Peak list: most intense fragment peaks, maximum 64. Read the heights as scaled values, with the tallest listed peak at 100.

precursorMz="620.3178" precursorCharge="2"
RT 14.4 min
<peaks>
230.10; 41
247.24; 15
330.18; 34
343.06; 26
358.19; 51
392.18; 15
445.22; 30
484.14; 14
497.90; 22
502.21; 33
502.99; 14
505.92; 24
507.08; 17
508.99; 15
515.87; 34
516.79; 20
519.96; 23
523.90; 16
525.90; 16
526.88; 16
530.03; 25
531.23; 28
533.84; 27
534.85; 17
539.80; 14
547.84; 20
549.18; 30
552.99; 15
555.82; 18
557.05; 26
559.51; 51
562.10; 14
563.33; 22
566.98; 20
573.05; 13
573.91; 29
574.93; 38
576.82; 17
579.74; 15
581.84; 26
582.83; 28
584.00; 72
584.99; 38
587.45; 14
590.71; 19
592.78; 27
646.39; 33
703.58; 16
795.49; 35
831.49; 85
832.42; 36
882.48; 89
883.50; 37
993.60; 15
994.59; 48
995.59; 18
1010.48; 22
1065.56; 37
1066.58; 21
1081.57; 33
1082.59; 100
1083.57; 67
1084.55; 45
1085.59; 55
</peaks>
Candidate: [+229.1629]-QSGGSGQYAR (99%)
Mods: a TMT 6/10/11-plex tag on the N-terminus
Monoisotopic mass: 1238.6207 Da
Precursor error: +0.3 ppm
Explained intensity: 36%
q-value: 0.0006
From protein: Elongation factor G, mitochondrial (PCAL00307_LOCUS8119, A0A7S4E6M3)
Taxon: Pelagomonas calceolata
Neutral mass: 1238.621 Da
Annotation: 330.18 is a1 | 358.19 is b1 | 392.18 is y3-NH3 | 445.22 is b2 | 502.21 is b3 | 531.23 is a4 | 559.51 is b4 | 646.39 is b5 | 703.58 is b6 | 795.49 is y8 | 831.49 is b7 | 832.42 is b7 iso1 | 882.48 is y9 | 883.50 is y9 iso1 | 994.59 is b8 | 995.59 is b8 iso1 | 1065.56 is b9 | 1066.58 is b9 iso1

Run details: Material from Pelagomonas calceolata was analysed. Experimental condition: strain: CCMP1756; material: cells; medium: Aquil synthetic seawater; mixed conditions: iron replete, deplete and resupply at high and low light, day and night, plus pooled reference; fraction: 4. Protein digestion was performed with trypsin. Precursors were fragmented using CID; instrument: LTQ Orbitrap Velos. MS2 resolution: low (0.5 m/z tolerance).